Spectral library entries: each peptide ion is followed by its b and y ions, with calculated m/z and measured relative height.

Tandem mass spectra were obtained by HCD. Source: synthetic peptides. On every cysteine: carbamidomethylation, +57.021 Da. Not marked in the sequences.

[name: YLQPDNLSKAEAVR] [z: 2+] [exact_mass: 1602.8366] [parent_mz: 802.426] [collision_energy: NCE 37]
# Ion m/z	I(rel)	assignment
175.119	16	y1
277.155	16	b2
345.224	14	y3
405.213	5	b3
474.267	6	y4
494.283	7	y9++
545.304	19	y5
551.796	3	y10++
600.323	21	y11++
673.399	13	y6
760.431	37	y7
873.515	12	y8
987.558	29	y9
1102.585	11	y10
1199.638	100	y11
1327.696	4	y12

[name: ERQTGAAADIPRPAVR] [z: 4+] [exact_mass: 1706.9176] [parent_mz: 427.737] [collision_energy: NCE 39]
# Ion m/z	I(rel)	assignment
175.119	51	y1
274.187	1	y2
286.151	13	b2
286.643	1	b5++
299.693	2	y5++
345.224	2	y3
348.219	36	y6++
404.761	100	y7++
414.210	10	b3
442.277	35	y4
462.275	35	y8++
497.793	41	y9++
515.257	2	b4
533.312	44	y10++
568.830	13	y11++
572.279	31	b5
643.316	23	b6
695.431	4	y6
714.353	6	b7
900.417	2	b9

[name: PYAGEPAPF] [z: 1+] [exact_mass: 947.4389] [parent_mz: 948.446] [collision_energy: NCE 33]
# Ion m/z	I(rel)	assignment
261.123	21	b2
263.139	100	y2
332.160	21	b3
334.176	7	y3
389.182	11	b4
431.229	20	y4
518.225	34	b5
615.277	10	b6
686.314	14	b7
783.367	2	b8

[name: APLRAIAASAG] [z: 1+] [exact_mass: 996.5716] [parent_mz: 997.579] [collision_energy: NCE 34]
# Ion m/z	I(rel)	assignment
169.097	33	b2
234.108	6	y3
282.181	21	b3
438.282	100	b4
509.319	24	b5
622.404	21	b6
693.441	24	b7
716.405	21	y8
764.478	21	b8
829.489	12	y9
851.510	21	b9
922.547	18	b10
926.542	10	y10

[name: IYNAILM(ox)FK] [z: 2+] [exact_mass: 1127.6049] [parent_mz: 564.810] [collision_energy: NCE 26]
# Ion m/z	I(rel)	assignment
147.113	1	y1
277.155	32	b2
294.181	4	y2
391.198	15	b3
426.736	2	y7++
441.217	9	y3
462.235	13	b4
508.268	5	y8++
554.301	28	y4
575.319	3	b5
667.385	25	y5
738.422	27	y6
835.438	5	b7
852.465	100	y7
1015.528	24	y8

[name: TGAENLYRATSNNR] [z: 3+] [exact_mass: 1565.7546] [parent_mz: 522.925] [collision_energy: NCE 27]
# Ion m/z	I(rel)	assignment
159.076	33	b2
230.114	12	b3
359.156	4	b4
409.715	7	y7++
453.227	1	b8++
490.237	5	y4
491.247	31	y8++
547.789	16	y9++
586.283	1	b6
591.284	3	y5
604.810	57	y10++
662.322	4	y6
669.331	74	y11++
696.829	2	b13++
704.850	93	y12++
733.361	100	y13++

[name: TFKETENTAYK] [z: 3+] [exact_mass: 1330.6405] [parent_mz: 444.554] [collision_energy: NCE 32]
# Ion m/z	I(rel)	assignment
147.113	76	y1
241.634	2	y4++
249.123	14	b2
304.158	4	b5++
310.176	100	y2
377.218	4	b3
381.213	53	y3
482.261	50	y4
506.261	22	b4
542.269	26	y9++
596.304	44	y5
607.309	27	b5
615.804	3	y10++
725.346	11	y6
736.351	13	b6
826.394	22	y7
850.394	4	b7
955.437	30	y8

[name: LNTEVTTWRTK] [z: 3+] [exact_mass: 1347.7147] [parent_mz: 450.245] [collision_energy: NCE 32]
# Ion m/z	I(rel)	assignment
147.113	7	y1
228.134	17	b2
248.160	5	y2
295.674	2	y4++
329.182	2	b3
346.198	7	y5++
396.722	14	y6++
404.262	14	y3
446.256	13	y7++
458.225	1	b4
510.777	6	y8++
557.293	2	b5
561.301	15	y9++
590.341	35	y4
618.323	11	y10++
691.389	51	y5
792.436	100	y6
891.505	52	y7
1020.547	18	y8

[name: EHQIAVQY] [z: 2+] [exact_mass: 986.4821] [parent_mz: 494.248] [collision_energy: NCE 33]
# Ion m/z	I(rel)	assignment
182.081	83	y1
267.109	31	b2
290.148	5	b5++
310.140	9	y2
339.682	1	b6++
395.167	57	b3
508.251	40	b4
579.289	100	b5
678.357	41	b6
806.416	8	b7

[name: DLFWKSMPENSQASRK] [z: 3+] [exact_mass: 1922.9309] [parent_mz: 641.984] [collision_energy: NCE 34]
# Ion m/z	I(rel)	assignment
147.113	98	y1
229.118	100	b2
295.174	5	y5++
338.690	12	y6++
376.187	39	b3
390.246	26	y3
395.712	12	y7++
461.283	60	y4
508.760	66	y9++
562.266	11	b4
574.280	13	y10++
589.342	37	y5
617.796	18	y11++
624.790	5	b10++
676.374	48	y6
681.843	43	y12++
690.361	5	b5
774.883	21	y13++
777.393	19	b6
790.417	42	y7
848.417	18	y14++
889.420	5	b15++
908.433	13	b7
919.459	10	y8
1016.512	43	y9
1147.552	8	y10
1234.584	19	y11

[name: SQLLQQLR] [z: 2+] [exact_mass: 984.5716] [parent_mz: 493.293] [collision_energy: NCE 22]
# Ion m/z	I(rel)	assignment
175.119	9	y1
216.098	100	b2
288.203	8	y2
329.182	47	b3
385.748	7	y6++
416.262	15	y3
442.266	12	b4
449.777	4	y7++
544.320	51	y4
570.325	3	b5
657.404	65	y5
698.383	2	b6
770.488	99	y6
811.467	3	b7